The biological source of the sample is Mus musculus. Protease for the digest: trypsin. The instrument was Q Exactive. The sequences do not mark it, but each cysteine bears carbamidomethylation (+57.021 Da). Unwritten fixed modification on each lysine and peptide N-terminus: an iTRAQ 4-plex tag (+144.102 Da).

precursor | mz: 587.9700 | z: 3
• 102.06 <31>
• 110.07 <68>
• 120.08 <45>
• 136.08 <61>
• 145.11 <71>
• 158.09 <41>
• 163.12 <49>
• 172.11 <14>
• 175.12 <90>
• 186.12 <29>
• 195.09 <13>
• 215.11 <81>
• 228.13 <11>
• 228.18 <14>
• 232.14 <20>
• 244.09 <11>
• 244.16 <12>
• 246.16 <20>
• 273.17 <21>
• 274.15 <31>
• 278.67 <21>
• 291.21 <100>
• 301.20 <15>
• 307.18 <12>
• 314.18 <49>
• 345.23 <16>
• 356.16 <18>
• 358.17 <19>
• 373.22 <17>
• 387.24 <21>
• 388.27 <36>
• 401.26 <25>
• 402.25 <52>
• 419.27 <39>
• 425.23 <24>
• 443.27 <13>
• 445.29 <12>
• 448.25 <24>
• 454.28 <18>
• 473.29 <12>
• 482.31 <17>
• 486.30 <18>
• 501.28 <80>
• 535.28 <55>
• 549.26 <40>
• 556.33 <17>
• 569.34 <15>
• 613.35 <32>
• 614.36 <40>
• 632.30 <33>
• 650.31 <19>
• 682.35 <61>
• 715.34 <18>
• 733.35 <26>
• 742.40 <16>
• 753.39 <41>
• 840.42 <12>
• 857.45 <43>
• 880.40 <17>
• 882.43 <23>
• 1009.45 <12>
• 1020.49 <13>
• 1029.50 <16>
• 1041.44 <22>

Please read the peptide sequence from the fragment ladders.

Charge 3+ and m/z 587.9700 put the neutral mass of the precursor at 1760.888 Da.

y series, read from the C-terminus, starting from water plus a proton (19.018):
y1 291.21: +272.19 = K(+144.10)
y2 419.27: +128.06 = Q
y3 556.33: +137.06 = H
y4 613.35: +57.02 = G
y5 742.40: +129.05 = E
The last y ion falls 1019.50 short of MH+, which corresponds to a stretch of undetermined residues

In the b series, reading runs from the N-terminus and begins at a proton (1.007):
b1 274.15: +273.14 = E with the terminal +144.10
b2 387.24: +113.09 = L/I
b3 501.28: +114.04 = N
b4 614.36: +113.08 = L/I
b6 857.45: +243.09 = possibly D + Q, or E + N, or G + W (order not shown)

Across the two ladders, b 857.45 to the complement of y 742.40: 163.05 = Y

What the steps support is ELNL<gap 243.09>YEGHQK; they leave the rest open. Mass does not tell L from I, so L stands for either.

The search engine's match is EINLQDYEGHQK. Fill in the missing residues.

243.09 = QD (calculated 243.086)
Peptide mass: 1760.894 Da (calculated).

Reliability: very strong, 99%
Labelled peaks:
291.21  y(1)
501.28  b(3)
145.11  tag ion
110.07  H immonium
136.08  Y immonium
402.25  y(2)-NH3
857.45  b(6)
614.36  b(4)
419.27  y(2)
613.35  y(4)
274.15  b(1)
102.06  E immonium
401.26  y(2)-H2O
387.24  b(2)
278.67  y(3)++
246.16  a(1)
556.33  y(3)
742.40  y(5)
840.42  b(6)-NH3
307.18  y(4)++
473.29  a(3)